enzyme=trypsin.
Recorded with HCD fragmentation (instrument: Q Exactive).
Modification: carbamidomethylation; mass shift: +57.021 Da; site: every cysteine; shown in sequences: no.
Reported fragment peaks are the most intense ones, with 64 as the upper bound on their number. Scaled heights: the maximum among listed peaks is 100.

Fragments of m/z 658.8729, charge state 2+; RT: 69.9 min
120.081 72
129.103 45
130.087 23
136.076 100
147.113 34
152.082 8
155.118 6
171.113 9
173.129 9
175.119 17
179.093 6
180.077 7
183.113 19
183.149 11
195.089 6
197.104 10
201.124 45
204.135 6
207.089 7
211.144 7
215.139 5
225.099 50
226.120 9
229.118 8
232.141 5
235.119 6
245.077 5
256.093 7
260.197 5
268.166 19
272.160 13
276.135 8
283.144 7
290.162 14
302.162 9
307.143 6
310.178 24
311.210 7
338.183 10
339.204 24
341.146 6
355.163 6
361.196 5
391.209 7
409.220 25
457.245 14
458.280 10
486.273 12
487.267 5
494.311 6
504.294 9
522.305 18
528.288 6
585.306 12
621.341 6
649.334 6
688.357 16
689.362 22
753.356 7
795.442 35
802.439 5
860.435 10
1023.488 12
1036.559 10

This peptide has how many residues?
Length: 12 residues.

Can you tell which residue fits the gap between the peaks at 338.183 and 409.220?
The gap equals 71.037 and corresponds to alanine (A), which has a residue mass of 71.037.

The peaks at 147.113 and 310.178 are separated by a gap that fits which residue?
A difference of 163.065 is observed; it matches tyrosine (Y), residue mass 163.063.

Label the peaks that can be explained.
| m/z | ion |
|---|---|
| 147.113 | y(1) |
| 310.178 | y(2) |
| 457.245 | y(3) |
| 528.288 | y(4) |
| 585.306 | y(5) |
| 795.442 | y(7) |
| 225.099 | b(2) |
| 338.183 | b(3) |
| 409.220 | b(4) |
| 522.305 | b(5) |
| 129.103 | y(1)-H2O |
| 130.087 | y(1)-NH3 |
| 207.089 | b(2)-H2O |
| 391.209 | b(4)-H2O |
| 197.104 | a(2) |
| 494.311 | a(5) |
| 171.113 | internal-LG |
| 173.129 | internal-SI-CO |
| 183.113 | internal-SI-H2O |
| 183.149 | internal-IP-CO |
| 201.124 | internal-SI |
| 211.144 | internal-IP |
| 268.166 | internal-PLG |
| 272.160 | internal-SIA |
| 276.135 | internal-GAF |
| 339.204 | internal-PLGA |
| 486.273 | internal-PLGAF |
| 649.334 | internal-PLGAFY |
| 120.081 | immonium F |
| 136.076 | immonium Y |

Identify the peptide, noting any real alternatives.
HSIAIPLGAFYK
Certainty: very high
Close rivals: -

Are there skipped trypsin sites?
No missed cleavages.

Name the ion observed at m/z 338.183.
m/z 338.183 represents b(3), namely the first 3 residues (HSI), charge 1+.